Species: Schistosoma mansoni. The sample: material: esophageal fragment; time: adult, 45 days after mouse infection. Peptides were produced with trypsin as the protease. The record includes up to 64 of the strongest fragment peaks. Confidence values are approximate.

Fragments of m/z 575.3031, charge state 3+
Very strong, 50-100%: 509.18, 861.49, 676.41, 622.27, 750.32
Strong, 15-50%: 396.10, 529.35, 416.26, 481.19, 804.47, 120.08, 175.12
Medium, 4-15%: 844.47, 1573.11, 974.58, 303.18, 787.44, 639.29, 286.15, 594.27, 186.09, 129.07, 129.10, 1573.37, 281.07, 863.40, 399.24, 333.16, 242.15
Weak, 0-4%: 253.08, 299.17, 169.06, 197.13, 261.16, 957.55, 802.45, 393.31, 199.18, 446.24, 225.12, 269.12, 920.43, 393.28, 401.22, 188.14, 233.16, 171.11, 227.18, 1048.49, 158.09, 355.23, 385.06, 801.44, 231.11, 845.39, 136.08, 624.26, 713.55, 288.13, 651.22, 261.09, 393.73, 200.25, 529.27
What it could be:
#1 C[Pyro-carbamidomethyl]HDLLQIGQFLIQR (favoured, 75%)
#2 none of these (outside chance, 25%)
Precursor neutral mass: 1722.887 Da
Peak annotations:
120.08 → immonium F
158.09 → y1-NH3
171.11 → IG internal
175.12 → y1
186.09 → GQ internal
199.18 → LL-CO internal
227.18 → LL internal
233.16 → FL-CO internal
242.15 → LQ internal
253.08 → a2
261.16 → FL internal
281.07 → b2
286.15 → y2-NH3
299.17 → QIG internal
303.18 → y2
333.16 → GQF internal
355.23 → LLQ internal
396.10 → b3
399.24 → y3-NH3
416.26 → y3
446.24 → IGQF internal
481.19 → a4
509.18 → b4
529.35 → y4
594.27 → a5
622.27 → b5
676.41 → y5
750.32 → b6
787.44 → y6-NH3
804.47 → y6
844.47 → y7-NH3
845.39 → b7-H2O
861.49 → y7
863.40 → b7
920.43 → b8
957.55 → y8-NH3
974.58 → y8
1048.49 → b9